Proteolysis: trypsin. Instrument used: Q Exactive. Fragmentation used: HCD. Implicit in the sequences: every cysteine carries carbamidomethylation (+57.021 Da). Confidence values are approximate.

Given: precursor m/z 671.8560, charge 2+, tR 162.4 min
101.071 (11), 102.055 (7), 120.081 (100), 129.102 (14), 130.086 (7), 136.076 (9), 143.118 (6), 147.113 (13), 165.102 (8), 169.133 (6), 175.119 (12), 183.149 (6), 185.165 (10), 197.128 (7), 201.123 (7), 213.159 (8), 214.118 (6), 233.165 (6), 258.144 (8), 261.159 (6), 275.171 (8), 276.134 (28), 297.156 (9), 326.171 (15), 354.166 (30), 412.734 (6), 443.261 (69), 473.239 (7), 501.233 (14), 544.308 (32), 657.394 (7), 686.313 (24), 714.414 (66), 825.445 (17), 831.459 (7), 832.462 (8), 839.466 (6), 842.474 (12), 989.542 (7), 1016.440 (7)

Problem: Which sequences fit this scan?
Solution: [Gln->pyro-Glu]-QEIFQGLTPAQK
Confidence in the match: 0.99

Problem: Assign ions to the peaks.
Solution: 147.113 y1, 275.171 y2, 443.261 y4, 544.308 y5, 657.394 y6, 714.414 y7, 842.474 y8, 989.542 y9, 354.166 b3, 501.233 b4, 686.313 b6, 129.102 y1-H2O, 130.086 y1-NH3, 258.144 y2-NH3, 825.445 y8-NH3, 412.734 y8-H2O++, 326.171 a3, 473.239 a4, 233.165 internal-IF-CO, 261.159 internal-IF, 276.134 internal-FQ, 297.156 internal-PAQ, 101.071 imm(Q), 102.055 imm(E), 120.081 imm(F)